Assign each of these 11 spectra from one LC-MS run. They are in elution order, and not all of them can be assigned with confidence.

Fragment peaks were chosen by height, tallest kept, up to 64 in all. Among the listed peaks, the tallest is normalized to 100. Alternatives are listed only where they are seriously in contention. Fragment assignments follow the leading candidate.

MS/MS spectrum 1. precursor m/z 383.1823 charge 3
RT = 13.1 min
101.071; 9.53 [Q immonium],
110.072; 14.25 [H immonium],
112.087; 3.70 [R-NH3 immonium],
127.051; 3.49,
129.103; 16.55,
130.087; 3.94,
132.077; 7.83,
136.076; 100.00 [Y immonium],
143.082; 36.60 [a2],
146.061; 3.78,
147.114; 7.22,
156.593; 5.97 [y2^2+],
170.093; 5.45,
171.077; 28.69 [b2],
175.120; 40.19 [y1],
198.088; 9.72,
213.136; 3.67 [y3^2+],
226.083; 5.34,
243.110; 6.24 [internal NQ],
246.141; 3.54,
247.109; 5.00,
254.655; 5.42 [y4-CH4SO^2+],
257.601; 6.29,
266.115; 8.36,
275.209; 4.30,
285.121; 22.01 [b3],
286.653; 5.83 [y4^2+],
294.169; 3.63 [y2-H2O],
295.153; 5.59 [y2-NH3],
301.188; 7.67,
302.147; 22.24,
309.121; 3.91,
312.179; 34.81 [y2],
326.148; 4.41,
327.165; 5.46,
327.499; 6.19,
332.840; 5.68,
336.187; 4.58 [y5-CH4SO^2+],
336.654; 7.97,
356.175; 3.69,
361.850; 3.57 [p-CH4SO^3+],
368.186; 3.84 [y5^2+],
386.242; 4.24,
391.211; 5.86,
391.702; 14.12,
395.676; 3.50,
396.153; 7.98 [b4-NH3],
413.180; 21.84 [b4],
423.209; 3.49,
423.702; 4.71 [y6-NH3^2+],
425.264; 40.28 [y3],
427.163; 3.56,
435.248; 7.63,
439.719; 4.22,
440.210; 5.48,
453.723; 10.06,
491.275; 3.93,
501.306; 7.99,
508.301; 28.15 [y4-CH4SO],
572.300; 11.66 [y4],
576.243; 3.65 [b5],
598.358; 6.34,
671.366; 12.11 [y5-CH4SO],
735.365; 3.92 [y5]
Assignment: [Delta:H(2)C(2)]-SGNQYM[Oxidation]LHR
Certainty: 90%
Modified residues: an acetaldehyde adduct on the N-terminus and oxidation on M6

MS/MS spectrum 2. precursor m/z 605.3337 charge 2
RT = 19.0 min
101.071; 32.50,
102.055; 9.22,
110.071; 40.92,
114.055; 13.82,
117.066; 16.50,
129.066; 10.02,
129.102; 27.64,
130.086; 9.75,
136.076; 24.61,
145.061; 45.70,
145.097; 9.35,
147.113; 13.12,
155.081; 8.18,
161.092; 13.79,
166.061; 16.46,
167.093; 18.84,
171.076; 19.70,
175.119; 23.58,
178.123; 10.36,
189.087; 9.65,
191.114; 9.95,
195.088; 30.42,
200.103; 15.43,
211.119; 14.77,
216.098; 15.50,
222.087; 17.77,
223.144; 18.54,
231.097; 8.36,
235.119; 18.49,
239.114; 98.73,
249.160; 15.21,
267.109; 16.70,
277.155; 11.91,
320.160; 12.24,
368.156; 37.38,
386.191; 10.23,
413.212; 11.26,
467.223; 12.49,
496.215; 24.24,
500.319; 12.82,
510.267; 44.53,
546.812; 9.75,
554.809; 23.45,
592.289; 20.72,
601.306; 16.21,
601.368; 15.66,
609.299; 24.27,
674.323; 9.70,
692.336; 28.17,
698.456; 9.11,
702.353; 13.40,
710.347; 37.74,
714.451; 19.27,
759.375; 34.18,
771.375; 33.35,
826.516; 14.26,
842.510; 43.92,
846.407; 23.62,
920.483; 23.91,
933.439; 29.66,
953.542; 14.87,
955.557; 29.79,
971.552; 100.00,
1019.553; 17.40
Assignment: unidentified

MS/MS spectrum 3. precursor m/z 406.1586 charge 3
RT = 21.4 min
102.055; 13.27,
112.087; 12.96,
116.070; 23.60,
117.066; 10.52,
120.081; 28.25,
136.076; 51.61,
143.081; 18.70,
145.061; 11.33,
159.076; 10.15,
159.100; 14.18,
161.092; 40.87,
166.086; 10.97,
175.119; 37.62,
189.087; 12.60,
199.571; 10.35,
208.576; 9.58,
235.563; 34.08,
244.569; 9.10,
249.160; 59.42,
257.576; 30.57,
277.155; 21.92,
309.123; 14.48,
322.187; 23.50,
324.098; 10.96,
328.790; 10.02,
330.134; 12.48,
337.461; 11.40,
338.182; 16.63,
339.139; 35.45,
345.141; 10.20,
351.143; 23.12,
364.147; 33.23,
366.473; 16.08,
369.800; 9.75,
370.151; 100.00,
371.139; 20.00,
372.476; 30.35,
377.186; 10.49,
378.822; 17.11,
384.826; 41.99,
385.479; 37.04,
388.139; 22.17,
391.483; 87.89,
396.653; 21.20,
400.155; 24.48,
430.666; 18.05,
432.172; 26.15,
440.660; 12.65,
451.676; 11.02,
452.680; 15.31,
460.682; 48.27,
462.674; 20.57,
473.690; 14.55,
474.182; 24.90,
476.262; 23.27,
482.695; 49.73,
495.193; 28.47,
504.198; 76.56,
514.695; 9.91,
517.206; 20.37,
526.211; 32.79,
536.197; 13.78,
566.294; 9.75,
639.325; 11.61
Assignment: no reliable match

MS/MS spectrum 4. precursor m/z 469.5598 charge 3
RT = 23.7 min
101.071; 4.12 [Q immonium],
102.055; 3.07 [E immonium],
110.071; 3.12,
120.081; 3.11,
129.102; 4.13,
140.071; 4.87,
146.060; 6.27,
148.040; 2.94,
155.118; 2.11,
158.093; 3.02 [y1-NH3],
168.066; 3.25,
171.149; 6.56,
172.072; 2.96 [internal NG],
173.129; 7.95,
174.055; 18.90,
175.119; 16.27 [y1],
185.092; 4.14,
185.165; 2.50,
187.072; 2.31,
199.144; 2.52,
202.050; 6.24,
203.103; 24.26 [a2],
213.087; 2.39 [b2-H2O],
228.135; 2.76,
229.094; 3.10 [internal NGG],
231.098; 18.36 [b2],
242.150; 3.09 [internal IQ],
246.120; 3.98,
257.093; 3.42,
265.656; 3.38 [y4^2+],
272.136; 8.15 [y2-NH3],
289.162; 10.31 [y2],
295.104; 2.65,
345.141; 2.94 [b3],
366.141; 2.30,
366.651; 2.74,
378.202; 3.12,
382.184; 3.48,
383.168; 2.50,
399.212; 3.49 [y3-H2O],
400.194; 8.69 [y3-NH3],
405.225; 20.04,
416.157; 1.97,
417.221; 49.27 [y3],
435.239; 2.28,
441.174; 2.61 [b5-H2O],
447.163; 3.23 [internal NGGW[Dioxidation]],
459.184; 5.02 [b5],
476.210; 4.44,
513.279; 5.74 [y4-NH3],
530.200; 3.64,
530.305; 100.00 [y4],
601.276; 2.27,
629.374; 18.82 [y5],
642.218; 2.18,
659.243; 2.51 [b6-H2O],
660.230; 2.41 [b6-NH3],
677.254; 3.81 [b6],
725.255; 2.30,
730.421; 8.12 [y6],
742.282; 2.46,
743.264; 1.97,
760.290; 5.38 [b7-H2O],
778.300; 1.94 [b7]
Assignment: TENGGW[Dioxidation]TVIQNR
Certainty: 90%
Modified residues: dioxidation on W6 | Chemical formula: C58H91N19O22

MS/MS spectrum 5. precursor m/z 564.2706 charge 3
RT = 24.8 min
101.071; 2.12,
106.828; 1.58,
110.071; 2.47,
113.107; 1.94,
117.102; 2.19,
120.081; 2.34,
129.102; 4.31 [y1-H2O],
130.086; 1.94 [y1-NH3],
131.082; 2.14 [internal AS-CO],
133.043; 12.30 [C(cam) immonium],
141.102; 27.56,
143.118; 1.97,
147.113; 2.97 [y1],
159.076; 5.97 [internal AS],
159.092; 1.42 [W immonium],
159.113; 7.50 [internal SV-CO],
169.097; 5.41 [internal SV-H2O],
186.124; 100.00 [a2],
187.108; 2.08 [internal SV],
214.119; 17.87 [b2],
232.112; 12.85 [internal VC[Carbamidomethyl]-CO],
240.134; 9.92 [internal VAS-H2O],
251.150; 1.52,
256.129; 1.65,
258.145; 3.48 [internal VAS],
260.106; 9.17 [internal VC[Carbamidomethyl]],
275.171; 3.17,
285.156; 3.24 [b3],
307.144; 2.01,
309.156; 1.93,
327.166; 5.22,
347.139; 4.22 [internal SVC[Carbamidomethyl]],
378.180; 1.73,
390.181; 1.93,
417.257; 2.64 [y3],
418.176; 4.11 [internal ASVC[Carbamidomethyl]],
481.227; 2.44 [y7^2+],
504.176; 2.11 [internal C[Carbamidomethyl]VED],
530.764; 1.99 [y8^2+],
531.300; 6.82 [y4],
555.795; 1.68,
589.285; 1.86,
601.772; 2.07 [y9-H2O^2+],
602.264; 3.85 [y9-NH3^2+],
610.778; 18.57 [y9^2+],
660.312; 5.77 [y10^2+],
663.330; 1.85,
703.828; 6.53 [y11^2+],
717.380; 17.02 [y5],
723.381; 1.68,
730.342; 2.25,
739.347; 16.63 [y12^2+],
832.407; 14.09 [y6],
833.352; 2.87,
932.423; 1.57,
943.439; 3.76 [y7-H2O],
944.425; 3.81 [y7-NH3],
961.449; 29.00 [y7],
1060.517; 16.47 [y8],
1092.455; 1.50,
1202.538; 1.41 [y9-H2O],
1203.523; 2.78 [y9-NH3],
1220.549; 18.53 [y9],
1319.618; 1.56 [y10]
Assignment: [Carbamidomethyl]-GVASVC[Carbamidomethyl]VEDWNNRK
Certainty: 70%

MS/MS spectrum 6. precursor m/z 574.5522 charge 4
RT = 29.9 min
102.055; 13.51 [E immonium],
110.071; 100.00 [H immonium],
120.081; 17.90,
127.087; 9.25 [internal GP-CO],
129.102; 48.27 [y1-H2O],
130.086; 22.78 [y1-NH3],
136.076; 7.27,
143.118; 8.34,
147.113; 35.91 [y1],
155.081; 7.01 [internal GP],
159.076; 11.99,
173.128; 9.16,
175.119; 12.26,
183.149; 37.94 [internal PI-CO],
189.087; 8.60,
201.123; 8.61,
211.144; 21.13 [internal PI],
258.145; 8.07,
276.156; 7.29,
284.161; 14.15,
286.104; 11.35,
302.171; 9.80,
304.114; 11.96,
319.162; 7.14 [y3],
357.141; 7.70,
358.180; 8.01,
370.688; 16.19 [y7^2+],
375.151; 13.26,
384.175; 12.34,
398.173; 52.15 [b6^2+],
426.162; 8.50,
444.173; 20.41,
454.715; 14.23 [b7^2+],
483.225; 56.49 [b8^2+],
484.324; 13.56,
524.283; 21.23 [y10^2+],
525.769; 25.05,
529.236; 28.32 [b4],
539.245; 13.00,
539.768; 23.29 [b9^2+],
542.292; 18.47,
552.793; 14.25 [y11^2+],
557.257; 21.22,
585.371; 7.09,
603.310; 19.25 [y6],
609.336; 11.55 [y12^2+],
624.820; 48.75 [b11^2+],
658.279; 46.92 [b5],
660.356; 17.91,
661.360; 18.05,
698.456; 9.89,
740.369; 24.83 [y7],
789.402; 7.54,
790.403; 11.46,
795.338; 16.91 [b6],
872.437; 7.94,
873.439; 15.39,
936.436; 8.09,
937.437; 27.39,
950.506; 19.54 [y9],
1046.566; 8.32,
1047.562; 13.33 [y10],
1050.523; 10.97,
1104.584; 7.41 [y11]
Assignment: [Carbamidomethyl]-RAEDEHLGILGPPIHANVGDK
Certainty: 55%
Other possibilities: RAE[Carbamidomethyl]DEHLGILGPPIHANVGDK (15%)
Localization is not certain.

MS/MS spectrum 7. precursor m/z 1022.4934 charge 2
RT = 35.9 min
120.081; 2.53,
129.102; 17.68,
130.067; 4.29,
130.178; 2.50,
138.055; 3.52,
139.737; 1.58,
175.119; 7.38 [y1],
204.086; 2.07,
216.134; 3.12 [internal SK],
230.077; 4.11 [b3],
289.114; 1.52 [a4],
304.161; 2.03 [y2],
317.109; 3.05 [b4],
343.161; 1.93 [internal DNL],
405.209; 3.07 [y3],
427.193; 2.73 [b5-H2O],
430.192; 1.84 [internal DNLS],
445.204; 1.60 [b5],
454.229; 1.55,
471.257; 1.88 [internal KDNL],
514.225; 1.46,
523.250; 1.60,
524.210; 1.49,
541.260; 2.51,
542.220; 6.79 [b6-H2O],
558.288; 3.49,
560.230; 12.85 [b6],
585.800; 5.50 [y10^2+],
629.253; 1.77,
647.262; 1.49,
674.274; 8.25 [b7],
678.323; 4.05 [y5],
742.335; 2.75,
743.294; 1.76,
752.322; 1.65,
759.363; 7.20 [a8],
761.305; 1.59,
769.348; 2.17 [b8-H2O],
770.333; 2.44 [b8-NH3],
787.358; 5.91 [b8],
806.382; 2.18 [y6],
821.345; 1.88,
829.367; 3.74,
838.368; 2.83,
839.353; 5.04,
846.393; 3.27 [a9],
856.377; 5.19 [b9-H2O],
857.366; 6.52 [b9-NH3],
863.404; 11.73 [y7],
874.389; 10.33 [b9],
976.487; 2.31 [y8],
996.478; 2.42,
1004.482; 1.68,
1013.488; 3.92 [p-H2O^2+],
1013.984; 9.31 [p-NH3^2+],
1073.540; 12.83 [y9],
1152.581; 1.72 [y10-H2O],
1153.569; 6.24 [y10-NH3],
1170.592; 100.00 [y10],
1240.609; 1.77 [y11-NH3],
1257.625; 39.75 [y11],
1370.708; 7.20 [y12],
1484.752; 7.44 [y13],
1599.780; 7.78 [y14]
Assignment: [Formyl]-SGGSKDNLSPPLGQC[Carbamidomethyl]LTER
Certainty: 85%
Modified residues: formylation on the N-terminus and carbamidomethylation on C15 | Chemical formula: C83H138N26O32S

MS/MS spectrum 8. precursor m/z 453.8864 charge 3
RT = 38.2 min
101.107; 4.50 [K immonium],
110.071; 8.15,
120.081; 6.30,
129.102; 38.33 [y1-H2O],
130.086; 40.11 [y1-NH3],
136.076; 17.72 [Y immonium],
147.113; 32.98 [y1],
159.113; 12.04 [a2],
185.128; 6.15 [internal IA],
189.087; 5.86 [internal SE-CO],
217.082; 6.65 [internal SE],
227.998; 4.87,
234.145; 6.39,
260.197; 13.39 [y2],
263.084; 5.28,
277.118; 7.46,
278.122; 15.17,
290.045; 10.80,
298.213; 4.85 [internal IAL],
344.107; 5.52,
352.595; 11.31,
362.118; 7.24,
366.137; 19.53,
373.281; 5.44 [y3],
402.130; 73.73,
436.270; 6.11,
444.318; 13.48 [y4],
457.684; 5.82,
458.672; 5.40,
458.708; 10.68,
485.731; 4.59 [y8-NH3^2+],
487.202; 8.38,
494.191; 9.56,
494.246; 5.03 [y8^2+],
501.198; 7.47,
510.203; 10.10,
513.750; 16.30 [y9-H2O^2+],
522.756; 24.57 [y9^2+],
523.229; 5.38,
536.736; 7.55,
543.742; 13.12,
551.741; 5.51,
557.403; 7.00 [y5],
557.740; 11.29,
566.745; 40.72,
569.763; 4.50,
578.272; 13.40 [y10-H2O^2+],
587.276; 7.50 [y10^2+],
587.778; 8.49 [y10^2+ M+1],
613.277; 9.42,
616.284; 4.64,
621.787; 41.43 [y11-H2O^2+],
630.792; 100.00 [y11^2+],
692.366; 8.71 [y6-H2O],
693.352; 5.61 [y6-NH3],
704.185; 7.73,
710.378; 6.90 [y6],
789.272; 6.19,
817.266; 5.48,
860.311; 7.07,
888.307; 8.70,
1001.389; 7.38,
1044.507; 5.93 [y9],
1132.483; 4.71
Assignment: VSEGNYDIALIK with a calcium ion in place of two protons (+37.947 Da) (unlocalised)
Certainty: 90%

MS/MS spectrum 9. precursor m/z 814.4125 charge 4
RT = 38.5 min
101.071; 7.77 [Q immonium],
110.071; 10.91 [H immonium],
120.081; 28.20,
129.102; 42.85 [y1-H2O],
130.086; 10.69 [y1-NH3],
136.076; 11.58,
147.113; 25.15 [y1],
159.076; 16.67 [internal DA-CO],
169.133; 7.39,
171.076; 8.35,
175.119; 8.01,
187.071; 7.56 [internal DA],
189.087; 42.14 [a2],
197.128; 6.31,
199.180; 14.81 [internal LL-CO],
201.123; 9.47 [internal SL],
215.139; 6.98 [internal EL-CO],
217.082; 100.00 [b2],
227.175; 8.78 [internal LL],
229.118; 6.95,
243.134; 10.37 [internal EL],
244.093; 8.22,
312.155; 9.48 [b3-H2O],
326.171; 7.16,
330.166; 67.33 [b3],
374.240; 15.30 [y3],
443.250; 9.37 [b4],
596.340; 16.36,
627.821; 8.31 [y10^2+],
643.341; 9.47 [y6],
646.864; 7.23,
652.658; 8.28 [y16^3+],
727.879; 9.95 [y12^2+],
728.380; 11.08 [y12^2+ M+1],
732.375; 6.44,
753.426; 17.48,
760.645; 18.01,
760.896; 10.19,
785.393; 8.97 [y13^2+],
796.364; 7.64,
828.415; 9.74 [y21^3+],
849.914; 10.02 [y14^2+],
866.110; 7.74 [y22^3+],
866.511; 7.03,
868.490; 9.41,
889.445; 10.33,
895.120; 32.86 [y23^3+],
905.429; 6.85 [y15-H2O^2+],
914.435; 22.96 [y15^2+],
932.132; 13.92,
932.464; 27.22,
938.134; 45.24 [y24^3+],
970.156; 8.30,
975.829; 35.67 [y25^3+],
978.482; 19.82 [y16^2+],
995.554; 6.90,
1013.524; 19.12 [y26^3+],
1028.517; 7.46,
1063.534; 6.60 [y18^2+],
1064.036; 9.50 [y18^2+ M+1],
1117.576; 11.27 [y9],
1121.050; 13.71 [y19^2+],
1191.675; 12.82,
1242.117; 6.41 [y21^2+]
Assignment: SELLESLNKDAVKEEDSLHW[Trp->Kynurenin]QRPGDVQK
Certainty: 85%
Modified residues: oxidation to kynurenine on W20 | Chemical formula: C139H224N40O50

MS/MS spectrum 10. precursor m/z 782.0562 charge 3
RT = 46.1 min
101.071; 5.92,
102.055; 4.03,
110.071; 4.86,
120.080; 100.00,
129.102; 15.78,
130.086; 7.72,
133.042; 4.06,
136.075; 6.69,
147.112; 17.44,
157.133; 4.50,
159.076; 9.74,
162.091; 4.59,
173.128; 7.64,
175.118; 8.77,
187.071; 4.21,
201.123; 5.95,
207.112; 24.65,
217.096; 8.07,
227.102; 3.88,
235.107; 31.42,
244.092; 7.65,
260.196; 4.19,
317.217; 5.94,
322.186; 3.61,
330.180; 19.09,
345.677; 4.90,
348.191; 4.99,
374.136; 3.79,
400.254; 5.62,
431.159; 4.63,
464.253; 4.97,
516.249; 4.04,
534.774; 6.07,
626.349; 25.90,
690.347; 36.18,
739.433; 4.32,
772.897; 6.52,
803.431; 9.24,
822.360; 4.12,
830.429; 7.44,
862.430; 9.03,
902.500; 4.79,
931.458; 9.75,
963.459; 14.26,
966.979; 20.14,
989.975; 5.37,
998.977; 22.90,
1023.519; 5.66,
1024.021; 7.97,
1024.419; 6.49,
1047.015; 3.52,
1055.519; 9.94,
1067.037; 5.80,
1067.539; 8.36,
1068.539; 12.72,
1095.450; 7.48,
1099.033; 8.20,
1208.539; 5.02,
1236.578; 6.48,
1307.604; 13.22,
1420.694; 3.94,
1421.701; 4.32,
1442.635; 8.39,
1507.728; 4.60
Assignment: no reliable match

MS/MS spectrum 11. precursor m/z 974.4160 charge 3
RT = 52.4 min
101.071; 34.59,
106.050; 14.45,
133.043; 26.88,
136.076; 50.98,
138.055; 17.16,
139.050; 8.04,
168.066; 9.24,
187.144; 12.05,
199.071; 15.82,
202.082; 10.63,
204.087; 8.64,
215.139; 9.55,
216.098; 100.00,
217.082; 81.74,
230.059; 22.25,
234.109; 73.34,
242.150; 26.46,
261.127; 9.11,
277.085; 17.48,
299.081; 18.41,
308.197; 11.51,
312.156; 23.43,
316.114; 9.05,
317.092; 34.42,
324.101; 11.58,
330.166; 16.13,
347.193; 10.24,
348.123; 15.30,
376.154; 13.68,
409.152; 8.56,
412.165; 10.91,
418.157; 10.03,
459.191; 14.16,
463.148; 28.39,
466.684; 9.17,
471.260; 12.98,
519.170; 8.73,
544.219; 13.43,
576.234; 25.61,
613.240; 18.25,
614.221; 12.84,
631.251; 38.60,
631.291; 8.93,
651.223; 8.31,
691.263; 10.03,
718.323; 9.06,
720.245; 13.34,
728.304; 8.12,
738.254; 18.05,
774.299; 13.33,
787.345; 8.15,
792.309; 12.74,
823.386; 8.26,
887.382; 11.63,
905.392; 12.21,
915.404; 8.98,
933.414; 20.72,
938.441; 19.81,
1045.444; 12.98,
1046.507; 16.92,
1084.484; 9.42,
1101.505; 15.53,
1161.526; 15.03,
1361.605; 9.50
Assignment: none found

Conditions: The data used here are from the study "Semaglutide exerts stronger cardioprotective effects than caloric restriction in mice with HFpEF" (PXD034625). Species: Mus musculus. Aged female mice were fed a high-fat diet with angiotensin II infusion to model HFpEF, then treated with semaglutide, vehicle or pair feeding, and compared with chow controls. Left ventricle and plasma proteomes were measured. Sample conditions: material: blood plasma. enzyme=trypsin. Ions fragmented via HCD.